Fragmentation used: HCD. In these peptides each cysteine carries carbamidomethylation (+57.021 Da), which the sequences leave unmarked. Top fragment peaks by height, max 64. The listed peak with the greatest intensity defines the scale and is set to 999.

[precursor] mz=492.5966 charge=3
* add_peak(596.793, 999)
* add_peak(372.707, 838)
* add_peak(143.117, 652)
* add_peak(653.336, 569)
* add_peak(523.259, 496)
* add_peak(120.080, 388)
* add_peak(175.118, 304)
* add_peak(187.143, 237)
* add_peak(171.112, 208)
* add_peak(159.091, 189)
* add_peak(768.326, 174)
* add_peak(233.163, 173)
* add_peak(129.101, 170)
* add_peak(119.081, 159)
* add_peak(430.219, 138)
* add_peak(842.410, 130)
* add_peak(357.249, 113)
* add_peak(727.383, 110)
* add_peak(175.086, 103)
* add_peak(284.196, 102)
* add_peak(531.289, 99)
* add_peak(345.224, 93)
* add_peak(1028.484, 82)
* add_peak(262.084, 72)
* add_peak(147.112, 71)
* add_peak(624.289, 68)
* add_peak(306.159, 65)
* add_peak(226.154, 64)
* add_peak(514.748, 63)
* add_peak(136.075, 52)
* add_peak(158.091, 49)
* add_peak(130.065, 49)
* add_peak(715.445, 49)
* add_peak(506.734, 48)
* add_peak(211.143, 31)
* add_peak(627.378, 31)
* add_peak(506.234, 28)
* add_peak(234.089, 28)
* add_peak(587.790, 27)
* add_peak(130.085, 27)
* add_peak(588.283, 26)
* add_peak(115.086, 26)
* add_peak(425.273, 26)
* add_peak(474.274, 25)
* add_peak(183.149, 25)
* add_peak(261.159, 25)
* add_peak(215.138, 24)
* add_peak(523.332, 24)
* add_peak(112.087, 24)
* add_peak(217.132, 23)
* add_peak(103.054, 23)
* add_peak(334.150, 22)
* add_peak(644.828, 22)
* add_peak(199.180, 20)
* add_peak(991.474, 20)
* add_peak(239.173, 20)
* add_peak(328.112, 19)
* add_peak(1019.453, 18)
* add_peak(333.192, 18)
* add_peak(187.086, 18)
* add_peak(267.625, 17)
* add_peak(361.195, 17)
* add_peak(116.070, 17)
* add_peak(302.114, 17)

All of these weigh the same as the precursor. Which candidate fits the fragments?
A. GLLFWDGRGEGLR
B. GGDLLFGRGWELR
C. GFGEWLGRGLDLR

Answer: A

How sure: 99%
Explained peaks: {"imm. R-17": 112.09, "imm. F": 120.08, "a2": 143.12, "y1-17": 158.09, "imm. W": 159.09, "b2": 171.11, "y1": 175.12, "internal-LF-28": 233.16, "internal-LF": 261.16, "b3": 284.20, "internal-WD": 302.11, "y3": 345.22, "y7^2+": 372.71, "y8^2+": 430.22, "y9-17^2+": 514.75, "y9^2+": 523.26, "y5": 531.29, "y10-18^2+": 587.79, "y10-17^2+": 588.28, "y10^2+": 596.79, "y11-17^2+": 644.83, "y11^2+": 653.34, "y7-17": 727.38, "y8-17": 842.41, "y9-17": 1028.48}